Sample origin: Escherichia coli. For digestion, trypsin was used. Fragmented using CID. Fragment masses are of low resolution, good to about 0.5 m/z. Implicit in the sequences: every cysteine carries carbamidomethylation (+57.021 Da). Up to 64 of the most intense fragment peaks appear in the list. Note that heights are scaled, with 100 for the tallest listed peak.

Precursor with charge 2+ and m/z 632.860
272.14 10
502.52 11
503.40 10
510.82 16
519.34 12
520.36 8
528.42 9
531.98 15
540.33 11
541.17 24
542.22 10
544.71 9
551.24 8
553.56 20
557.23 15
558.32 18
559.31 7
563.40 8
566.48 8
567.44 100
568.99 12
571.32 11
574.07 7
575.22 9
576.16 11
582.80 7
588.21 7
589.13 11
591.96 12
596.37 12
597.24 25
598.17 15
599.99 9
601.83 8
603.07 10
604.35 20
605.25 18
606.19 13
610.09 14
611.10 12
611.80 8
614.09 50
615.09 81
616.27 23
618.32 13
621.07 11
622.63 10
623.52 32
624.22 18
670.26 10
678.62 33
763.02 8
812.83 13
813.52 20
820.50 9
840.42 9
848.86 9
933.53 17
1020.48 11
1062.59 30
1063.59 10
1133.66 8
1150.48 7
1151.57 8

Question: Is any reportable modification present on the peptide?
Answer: No.

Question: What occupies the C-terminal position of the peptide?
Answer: It is leucine or isoleucine (L/I).

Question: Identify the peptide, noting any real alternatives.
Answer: LLHDLDLLEAL
Confidence in the match: 99%

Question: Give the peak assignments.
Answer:
540.33: y5-H2O
558.32: y5
559.31: y5 isotope
567.44: b10^2+ or y10-H2O^2+
623.52: p-H2O^2+
820.50: b7
933.53: b8
1020.48: y9-H2O
1062.59: b9
1063.59: b9 isotope
1133.66: b10
1151.57: y10

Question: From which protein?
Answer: Uncharacterized Na(+)/H(+) exchanger YjcE (yjcE, P32703), residues 533 to 543.

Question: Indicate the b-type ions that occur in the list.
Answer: b7, b8, b9 and b10.

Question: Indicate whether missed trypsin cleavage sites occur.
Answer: No.

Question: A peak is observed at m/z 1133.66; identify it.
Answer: Identity of m/z 1133.66: b10 - the first 10 residues (LLHDLDLLEA), charge 1+.